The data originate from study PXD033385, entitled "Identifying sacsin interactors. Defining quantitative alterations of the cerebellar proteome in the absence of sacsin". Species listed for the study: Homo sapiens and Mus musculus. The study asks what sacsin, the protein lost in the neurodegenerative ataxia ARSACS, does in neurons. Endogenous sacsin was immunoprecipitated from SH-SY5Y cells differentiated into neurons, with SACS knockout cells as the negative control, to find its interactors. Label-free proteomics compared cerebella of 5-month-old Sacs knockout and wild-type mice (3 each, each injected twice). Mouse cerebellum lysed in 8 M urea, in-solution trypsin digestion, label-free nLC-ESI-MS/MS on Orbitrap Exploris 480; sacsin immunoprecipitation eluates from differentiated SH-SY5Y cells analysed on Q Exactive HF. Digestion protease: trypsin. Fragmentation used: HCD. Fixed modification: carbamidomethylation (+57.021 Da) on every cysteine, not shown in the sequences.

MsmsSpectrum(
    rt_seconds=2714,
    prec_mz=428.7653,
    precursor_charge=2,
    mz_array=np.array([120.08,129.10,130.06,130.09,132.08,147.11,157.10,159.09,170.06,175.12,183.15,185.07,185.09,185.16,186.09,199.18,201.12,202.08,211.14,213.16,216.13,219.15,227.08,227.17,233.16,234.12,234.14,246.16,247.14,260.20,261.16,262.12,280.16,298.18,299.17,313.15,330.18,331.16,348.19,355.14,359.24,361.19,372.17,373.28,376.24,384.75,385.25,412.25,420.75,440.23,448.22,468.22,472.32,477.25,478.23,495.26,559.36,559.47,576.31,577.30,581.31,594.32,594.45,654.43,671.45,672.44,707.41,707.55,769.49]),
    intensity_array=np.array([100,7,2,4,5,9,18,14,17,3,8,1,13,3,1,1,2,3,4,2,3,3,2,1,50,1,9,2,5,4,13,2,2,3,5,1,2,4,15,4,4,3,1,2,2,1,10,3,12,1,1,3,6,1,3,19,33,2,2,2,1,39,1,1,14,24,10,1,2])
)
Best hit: SPLSLIAR (0.99)
Theoretical neutral mass: 855.5178 Da
Matched intensity: 22%
Bonds covered: 7 of 7
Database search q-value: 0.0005
Measured neutral mass: 855.516 Da
Stretches of unproven order: none
Peaks accounted for:
157.10	a2
175.12	y1
185.09	b2
246.16	y2
280.16	b3-18
298.18	b3
359.24	y3
376.24	y7-18^2
385.25	y7^2
472.32	y4
559.36	y5
654.43	y6-18
672.44	y6
769.49	y7